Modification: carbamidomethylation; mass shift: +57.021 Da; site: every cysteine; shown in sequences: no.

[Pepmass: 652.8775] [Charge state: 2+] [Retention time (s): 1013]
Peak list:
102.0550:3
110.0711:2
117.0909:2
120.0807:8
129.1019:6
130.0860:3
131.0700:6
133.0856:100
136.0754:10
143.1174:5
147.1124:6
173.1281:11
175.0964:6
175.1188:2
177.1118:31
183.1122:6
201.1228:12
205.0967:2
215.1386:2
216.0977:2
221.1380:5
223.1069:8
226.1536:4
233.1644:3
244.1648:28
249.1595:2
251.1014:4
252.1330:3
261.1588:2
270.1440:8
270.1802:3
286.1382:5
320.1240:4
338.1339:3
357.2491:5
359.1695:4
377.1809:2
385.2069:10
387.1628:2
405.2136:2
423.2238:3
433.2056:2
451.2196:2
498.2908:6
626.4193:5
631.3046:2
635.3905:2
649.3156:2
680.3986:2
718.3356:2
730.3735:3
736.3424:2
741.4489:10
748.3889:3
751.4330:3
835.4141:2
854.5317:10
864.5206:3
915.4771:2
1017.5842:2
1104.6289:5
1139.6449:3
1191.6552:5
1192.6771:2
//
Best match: ISSYIDGLVIPK, 99%
Modifications: none
Calculated monoisotopic mass: 1303.7388 Da
Matched intensity: 42%
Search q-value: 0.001
Taxon: Dictyostelium discoideum
Residues whose order the peaks leave open: L8-V9
Identified fragments: 244.1648 [y(2)] | 201.1228 [b(2)] | 173.1281 [a(2)] | 136.0754 [imm Y] | 385.2069 [internal DGLV] | 854.5317 [y(8)] | 741.4489 [y(7)] | 270.1440 [b(3)-H2O] | 147.1124 [y(1)] | 129.1019 [y(1)-H2O] | 183.1122 [b(2)-H2O] | 357.2491 [y(3)] | 1191.6552 [y(11)] | 1104.6289 [y(10)] | 286.1382 [internal IDG] | 626.4193 [y(6)] | 226.1536 [y(2)-H2O] | 320.1240 [internal SSY-H2O] | 130.0860 [y(1)-NH3] | 423.2238 [a(4)] | 270.1802 [internal GLV] | 338.1339 [internal SSY] | 736.3424 [b(7)] | 451.2196 [b(4)] | 433.2056 [b(4)-H2O] | 718.3356 [b(7)-H2O] | 1017.5842 [y(9)]

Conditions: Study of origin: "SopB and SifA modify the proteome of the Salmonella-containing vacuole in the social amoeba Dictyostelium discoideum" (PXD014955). The study's record names Dictyostelium discoideum and Salmonella enterica subsp. enterica serovar Typhimurium str. 14028S. Sample conditions: fraction: gel slice 6. The peptides result from digestion with trypsin. Precursors were fragmented using HCD; instrument: Q Exactive.